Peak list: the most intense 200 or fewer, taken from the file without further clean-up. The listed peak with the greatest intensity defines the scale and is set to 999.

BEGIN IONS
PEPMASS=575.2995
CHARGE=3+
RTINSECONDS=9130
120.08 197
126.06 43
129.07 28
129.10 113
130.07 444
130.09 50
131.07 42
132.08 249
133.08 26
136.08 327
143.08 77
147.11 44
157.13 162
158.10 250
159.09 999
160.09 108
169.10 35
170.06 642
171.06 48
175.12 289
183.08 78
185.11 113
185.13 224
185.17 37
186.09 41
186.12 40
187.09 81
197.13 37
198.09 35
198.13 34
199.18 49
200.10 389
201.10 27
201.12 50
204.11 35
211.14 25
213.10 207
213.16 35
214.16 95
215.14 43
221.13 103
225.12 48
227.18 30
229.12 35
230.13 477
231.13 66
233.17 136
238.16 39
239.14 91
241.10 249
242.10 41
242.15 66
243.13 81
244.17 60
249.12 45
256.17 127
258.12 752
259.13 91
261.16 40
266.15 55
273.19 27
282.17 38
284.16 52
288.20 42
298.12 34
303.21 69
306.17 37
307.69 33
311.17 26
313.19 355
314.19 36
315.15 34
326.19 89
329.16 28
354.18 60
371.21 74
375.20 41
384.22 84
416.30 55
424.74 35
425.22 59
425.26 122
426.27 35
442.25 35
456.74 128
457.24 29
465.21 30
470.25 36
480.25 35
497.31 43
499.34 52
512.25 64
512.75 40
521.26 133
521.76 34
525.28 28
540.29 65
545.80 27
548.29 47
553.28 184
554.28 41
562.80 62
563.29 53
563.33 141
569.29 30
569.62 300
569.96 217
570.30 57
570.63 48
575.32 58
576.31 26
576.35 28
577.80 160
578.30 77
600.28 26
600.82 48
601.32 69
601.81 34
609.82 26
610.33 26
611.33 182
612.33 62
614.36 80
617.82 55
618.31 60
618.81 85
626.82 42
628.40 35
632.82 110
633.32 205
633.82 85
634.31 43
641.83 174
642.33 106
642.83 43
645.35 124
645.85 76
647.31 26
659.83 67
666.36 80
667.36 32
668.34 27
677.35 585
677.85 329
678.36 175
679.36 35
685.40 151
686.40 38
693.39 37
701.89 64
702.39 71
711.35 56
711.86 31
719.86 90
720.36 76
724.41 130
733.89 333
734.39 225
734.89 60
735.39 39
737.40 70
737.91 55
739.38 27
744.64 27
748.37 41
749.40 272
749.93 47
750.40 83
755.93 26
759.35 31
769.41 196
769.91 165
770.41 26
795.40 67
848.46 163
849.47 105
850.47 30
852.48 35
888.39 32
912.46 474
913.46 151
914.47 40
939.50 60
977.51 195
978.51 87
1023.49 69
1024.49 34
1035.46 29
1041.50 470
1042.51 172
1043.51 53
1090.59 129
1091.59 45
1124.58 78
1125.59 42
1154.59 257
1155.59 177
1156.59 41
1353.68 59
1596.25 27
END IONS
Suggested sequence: WAIAQIEYADM[+15.9949]LKR (confidence 99%)
Modified residues: oxidation on M11; Molecular formula: C78H122N20O22S; Theoretical neutral mass: 1722.8763 Da; Precursor error: +0.2 ppm; Intensity explained: 66%; Cleavages seen: 13 of 13; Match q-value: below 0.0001; From protein: Dynein heavy chain, cytoplasmic (Dhc64C, P37276); Protein's organism: Drosophila melanogaster; Neutral mass: 1722.877 Da; Order taken from the database: none
Peak annotations: 136.08 -> immonium Y; 157.13 -> internal AI-CO; 159.09 -> immonium W; 160.09 -> immonium W isotope; 175.12 -> y1; 185.13 -> internal AI; 200.10 -> internal AQ; 214.16 -> internal QI-CO; 215.14 -> internal IE-CO; 225.12 -> internal IE-H2O; 230.13 -> a2; 231.13 -> a2 isotope; 242.15 -> internal QI; 243.13 -> internal IE; 256.17 -> internal AIA; 258.12 -> b2; 259.13 -> b2 isotope; 282.17 -> y4++; 303.21 -> y2; 313.19 -> internal IAQ; 314.19 -> internal IAQ isotope; 371.21 -> b3; 375.20 -> y6++; 384.22 -> internal AIAQ; 416.30 -> y3; 424.74 -> y7-CH4SO++; 426.27 -> internal IAQI; 442.25 -> b4; 456.74 -> y7++; 457.24 -> y7++ isotope; 499.34 -> y4-CH4SO; 512.25 -> y8-H2O++; 512.75 -> y8-H2O++ isotope; 521.26 -> y8++; 521.76 -> y8++ isotope; 545.80 -> y9-CH4SO++; 553.28 -> b5-NH3; 554.28 -> b5-NH3 isotope; 563.33 -> y4; 569.29 -> p-H2O+++; 569.62 -> p-NH3+++; 569.96 -> p-NH3+++ isotope; 577.80 -> y9++; 578.30 -> y9++ isotope; 614.36 -> y5-CH4SO; 632.82 -> y10-H2O++; 633.32 -> y10-NH3++; 633.82 -> y10-NH3++ isotope; 634.31 -> y10-NH3++ 2nd isotope; 641.83 -> y10++; 642.33 -> y10++ isotope; 642.83 -> y10++ 2nd isotope; 645.35 -> y11-CH4SO++; 645.85 -> y11-CH4SO++ isotope; 666.36 -> b6-NH3; 667.36 -> b6-NH3 isotope; 668.34 -> y11-H2O++; 677.35 -> y11++; 677.85 -> y11++ isotope; 678.36 -> y5; 679.36 -> y5 isotope; 685.40 -> y6-CH4SO; 686.40 -> y6-CH4SO isotope; 701.89 -> y12-CH4SO++; 702.39 -> y12-CH4SO++ isotope; 733.89 -> y12++; 734.39 -> y12++ isotope; 734.89 -> y12++ 2nd isotope; 735.39 -> y12++ 3rd isotope; 737.40 -> y13-CH4SO++; 737.91 -> y13-CH4SO++ isotope; 749.40 -> y6; 750.40 -> y6 isotope; 769.41 -> y13++; 769.91 -> y13++ isotope; 770.41 -> y13++ 2nd isotope; 795.40 -> b7-NH3; 848.46 -> y7-CH4SO; 849.47 -> y7-CH4SO isotope; 850.47 -> y7-CH4SO 2nd isotope; 912.46 -> y7; 913.46 -> y7 isotope; 914.47 -> y7 2nd isotope; 977.51 -> y8-CH4SO; 978.51 -> y8-CH4SO isotope; 1023.49 -> y8-H2O; 1024.49 -> y8-H2O isotope; 1041.50 -> y8; 1042.51 -> y8 isotope; 1043.51 -> y8 2nd isotope; 1090.59 -> y9-CH4SO; 1091.59 -> y9-CH4SO isotope; 1154.59 -> y9; 1155.59 -> y9 isotope; 1156.59 -> y9 2nd isotope; 1353.68 -> y11

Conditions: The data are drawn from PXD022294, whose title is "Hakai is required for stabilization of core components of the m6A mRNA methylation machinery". The analysed material came from Drosophila melanogaster. Sample details: strain: S2R+; material: cells; genotype: control knockdown (lacZ dsRNA). The peptides result from digestion with trypsin. MS2 spectra: HCD, acquired on Q Exactive Plus.